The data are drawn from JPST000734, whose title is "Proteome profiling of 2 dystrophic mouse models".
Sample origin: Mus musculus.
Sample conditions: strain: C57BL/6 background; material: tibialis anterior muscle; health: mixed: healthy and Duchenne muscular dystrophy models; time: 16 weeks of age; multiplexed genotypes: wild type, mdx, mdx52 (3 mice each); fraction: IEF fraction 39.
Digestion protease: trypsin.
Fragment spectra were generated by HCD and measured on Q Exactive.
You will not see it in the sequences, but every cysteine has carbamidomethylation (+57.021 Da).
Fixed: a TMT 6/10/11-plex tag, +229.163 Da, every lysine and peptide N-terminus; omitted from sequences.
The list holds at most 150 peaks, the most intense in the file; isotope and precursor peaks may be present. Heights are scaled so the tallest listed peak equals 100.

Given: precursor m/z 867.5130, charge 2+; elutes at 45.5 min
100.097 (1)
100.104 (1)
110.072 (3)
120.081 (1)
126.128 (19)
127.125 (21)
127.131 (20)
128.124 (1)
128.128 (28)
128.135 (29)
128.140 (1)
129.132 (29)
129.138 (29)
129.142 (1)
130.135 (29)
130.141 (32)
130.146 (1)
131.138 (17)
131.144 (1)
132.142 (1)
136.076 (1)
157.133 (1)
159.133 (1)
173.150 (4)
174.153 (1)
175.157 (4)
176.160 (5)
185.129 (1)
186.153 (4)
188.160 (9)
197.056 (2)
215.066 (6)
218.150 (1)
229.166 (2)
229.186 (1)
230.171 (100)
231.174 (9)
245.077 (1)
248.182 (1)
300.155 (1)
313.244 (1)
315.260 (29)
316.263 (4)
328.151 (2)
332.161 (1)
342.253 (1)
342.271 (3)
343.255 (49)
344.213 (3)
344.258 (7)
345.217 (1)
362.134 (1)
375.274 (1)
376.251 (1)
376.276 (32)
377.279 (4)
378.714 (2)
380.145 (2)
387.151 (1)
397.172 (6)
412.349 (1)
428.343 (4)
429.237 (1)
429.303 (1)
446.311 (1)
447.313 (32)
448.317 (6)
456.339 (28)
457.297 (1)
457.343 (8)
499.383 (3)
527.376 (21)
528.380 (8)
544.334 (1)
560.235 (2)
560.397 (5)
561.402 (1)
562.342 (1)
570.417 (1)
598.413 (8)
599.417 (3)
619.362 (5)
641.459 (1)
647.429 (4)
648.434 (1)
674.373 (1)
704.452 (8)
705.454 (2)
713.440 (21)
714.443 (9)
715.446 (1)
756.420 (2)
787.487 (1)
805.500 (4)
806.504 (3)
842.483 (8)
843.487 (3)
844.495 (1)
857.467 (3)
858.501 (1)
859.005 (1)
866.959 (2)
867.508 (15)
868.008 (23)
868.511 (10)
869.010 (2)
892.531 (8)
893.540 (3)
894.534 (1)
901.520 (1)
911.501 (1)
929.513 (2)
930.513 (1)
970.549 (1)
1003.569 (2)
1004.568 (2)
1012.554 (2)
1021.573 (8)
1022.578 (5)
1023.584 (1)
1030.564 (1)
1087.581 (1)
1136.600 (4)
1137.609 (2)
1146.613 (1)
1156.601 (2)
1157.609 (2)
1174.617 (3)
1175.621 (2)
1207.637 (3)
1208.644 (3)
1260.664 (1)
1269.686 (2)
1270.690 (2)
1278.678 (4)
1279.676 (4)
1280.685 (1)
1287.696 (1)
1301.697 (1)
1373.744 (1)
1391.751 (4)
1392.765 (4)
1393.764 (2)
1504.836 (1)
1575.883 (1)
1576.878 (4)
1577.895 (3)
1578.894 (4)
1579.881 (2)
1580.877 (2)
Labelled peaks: 376.28: y1; 447.31: y2; 560.40: y3; 647.43: y4; 704.45: y5; 805.50: y6; 892.53: y7; 1021.57: y8; 1136.60: y9; 1207.64: y10; 1278.68: y11; 1391.75: y12; 343.26: b1; 456.34: b2; 527.38: b3; 598.41: b4; 713.44: b5; 842.48: b6; 929.51: b7; 1030.56: b8; 1087.58: b9; 1174.62: b10; 1287.70: b11; 429.30: y2-18; 787.49: y6-18; 1003.57: y8-18; 1260.66: y11-18; 1373.74: y12-18; 911.50: b7-18; 1012.55: b8-18; 1156.60: b10-18; 1269.69: b11-18; 315.26: a1; 428.34: a2; 499.38: a3; 570.42: a4; 901.52: a7; 858.50: precursor-18^2; 867.51: precursor^2; 157.13: LA-28 internal; 185.13: LA internal; 245.08: DE internal; 387.15: AADE internal; 230.17: intact tag; 126.13: reporter ion; 127.13: reporter ion; 127.13: reporter ion; 128.12: reporter ion; 128.13: reporter ion; 128.14: reporter ion; 128.14: reporter ion; 129.13: reporter ion; 129.14: reporter ion; 129.14: reporter ion; 130.14: reporter ion; 130.14: reporter ion; 130.15: reporter ion; 131.14: reporter ion; 131.14: reporter ion; 132.14: reporter ion M+1; 231.17: intact tag M+1; 316.26: a1 M+1; 344.26: b1 M+1; 377.28: y1 M+1; 448.32: y2 M+1; 457.34: b2 M+1; 528.38: b3 M+1; 561.40: y3 M+1; 599.42: b4 M+1; 648.43: y4 M+1; 705.45: y5 M+1; 714.44: b5 M+1; 715.45: b5 M+2; 806.50: y6 M+1; 843.49: b6 M+1; 844.50: b6 M+2; 859.01: precursor-18^2 M+1; 868.01: precursor^2 M+1; 868.51: precursor^2 M+2; 869.01: precursor^2 M+3; 893.54: y7 M+1; 930.51: b7 M+1; 1004.57: y8-18 M+1; 1022.58: y8 M+1; 1023.58: y8 M+2; 1137.61: y9 M+1; 1157.61: b10-18 M+1; 1175.62: b10 M+1; 1208.64: y10 M+1; 1270.69: b11-18 M+1; 1279.68: y11 M+1; 1280.69: y11 M+2; 1392.77: y12 M+1; 1393.76: y12 M+2
ID: ILAADESTGSIAK (0.90)
Modifications: only the fixed ones
Molecular formula: C70[13C]8H134N16[15N]2O25
Calculated mass: 1732.9977 Da
Error: +7.9 ppm
Share of listed intensity explained: 88%
Cleavages seen: 12 of 12
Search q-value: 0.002
Neutral mass: 1733.011 Da
Peptide ends: one end was not made by the enzyme
Order not shown by the fragments: none